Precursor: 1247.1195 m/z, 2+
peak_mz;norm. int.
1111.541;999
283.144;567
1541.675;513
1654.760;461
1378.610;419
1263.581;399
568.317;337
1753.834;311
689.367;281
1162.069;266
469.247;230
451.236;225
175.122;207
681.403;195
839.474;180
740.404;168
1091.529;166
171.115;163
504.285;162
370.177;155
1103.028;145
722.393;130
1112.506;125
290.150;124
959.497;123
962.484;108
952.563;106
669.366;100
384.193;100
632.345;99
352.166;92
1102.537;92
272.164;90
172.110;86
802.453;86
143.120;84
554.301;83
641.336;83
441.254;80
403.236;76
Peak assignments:
* 175.122 = y1+
* 290.150 = y2+
* 403.236 = y3+
* 504.285 = y4+
* 632.345 = y6+
* 689.367 = y7+
* 802.453 = y8+
* 962.484 = y9+
* 1091.529 = y10+
* 1263.581 = y12+
* 1378.610 = y13+
* 1541.675 = y14+
* 1654.760 = y15+
* 1753.834 = y16+
* 1111.541 = y21++
* 1162.069 = y22++
* 171.115 = b2+
* 272.164 = b3+
* 554.301 = b6+
* 641.336 = b7+
* 740.404 = b8+
* 839.474 = b9+
* 952.563 = b10+
* 1102.537 = y21-H2O++
* 1103.028 = y21-NH3++
* 722.393 = b8-H2O+
* 143.120 = a2+
* 283.144 = internal-PGQ
* 370.177 = internal-PGQS
* 384.193 = internal-TPGQ
* 469.247 = internal-PGQSV
* 568.317 = internal-PGQSVV
Suggested sequence: AVTPGQSVVLYDGDEC[Carbamidomethyl]LGGATIDR
Estimated probability: 0.99
Lower-ranked matches: none close
Modified residues: carbamidomethylation on C16 | Molecular formula: C105H169N29O39S | Calculated monoisotopic mass: 2492.1853 Da | Mass error: +15.7 ppm | Bonds covered: 18 of 23 | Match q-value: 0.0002 | Source protein: tRNA-specific 2-thiouridylase MnmA (mnmA, A0A1D2KJ03) | Organism: Brochothrix thermosphacta

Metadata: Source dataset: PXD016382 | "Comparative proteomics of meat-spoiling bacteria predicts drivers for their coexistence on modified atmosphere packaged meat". Conditions of this sample: material: bacterial cells; medium: meat simulation medium; time: exponential growth phase. Enzyme: trypsin. Instrument: Q Exactive HF-X (fragmentation by HCD).